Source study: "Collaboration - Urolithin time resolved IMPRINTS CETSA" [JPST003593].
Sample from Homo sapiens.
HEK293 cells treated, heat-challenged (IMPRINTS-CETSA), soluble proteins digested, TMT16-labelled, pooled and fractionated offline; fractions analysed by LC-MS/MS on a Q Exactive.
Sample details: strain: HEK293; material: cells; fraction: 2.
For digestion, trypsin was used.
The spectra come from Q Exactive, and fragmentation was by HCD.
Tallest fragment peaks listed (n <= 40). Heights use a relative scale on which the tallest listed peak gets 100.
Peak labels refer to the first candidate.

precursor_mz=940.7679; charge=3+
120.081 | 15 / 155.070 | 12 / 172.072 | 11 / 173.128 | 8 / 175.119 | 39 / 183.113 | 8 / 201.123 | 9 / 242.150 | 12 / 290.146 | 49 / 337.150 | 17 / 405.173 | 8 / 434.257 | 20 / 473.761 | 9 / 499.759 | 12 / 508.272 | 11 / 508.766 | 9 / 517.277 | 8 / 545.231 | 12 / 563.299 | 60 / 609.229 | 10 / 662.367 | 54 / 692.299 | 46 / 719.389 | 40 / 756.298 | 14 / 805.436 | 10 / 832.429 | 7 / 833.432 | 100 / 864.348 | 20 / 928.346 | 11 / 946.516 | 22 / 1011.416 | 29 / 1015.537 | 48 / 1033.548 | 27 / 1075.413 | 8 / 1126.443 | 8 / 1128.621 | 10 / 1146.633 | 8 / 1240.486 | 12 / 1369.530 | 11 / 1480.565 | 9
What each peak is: y1+ +R 175.119 | y2+ +D 290.146 | y3+ +D 405.173 | y5+ +GM[+15.9949] 609.229 | y6+ +F 756.298 | y8+ +GD 928.346 | y9+ +F 1075.413 | b1+ +[+304.2071]-E 434.257 | b2+ +E 563.299 | b3+ +V 662.367 | b4+ +G 719.389 | b5+ +N 833.432 | b6+ +I 946.516 | b7+ +S 1033.548 | b8+ +I 1146.633 | y5-CH4SO+ 545.231 | y6-CH4SO+ 692.299 | y8-CH4SO+ 864.348 | y9-CH4SO+ 1011.416 | y10-CH4SO+ 1126.443 | y11-CH4SO+ 1240.486 | y12-CH4SO+ 1369.530 | b7-H2O+ 1015.537 | b8-H2O+ 1128.621 | a5+ 805.436 | internal-GN 172.072 | internal-IS-CO 173.128 | internal-IS-H2O 183.113 | internal-IS 201.123 | internal-LQ 242.150 | imm(F) 120.081
Rank 1: [+304.2071]-EEVGNISILQENDFGDFGM[+15.9949]DDR (confidence 99%)
Chemical formula: C113[13C]7H183N29[15N]2O45S | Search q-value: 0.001 | Neutral mass: 2819.282 Da | Order not fixed by the main ion series: L9-D13, G15-D16, G18-M19